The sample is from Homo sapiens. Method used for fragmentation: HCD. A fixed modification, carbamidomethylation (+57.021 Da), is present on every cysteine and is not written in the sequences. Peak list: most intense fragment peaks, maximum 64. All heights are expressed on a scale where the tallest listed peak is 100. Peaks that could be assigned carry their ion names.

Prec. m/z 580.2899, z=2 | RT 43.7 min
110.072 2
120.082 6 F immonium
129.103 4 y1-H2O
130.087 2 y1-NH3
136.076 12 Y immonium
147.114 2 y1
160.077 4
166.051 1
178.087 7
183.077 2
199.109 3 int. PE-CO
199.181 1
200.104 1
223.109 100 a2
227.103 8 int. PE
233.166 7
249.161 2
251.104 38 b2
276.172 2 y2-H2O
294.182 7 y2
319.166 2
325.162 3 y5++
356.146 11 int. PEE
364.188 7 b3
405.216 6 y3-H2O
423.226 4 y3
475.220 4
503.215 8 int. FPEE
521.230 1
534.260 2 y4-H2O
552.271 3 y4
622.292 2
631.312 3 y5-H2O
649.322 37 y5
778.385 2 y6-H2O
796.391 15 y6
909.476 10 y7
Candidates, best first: {"SYLFPEEFK": "99%"}
PTMs: none
Calculated monoisotopic mass: 1158.5597 Da
Mass error: +4.8 ppm
Intensity explained: 89%
Bond coverage: 7 of 8
From protein: Cathepsin O (CTSO, P43234)
Position in protein: 73-81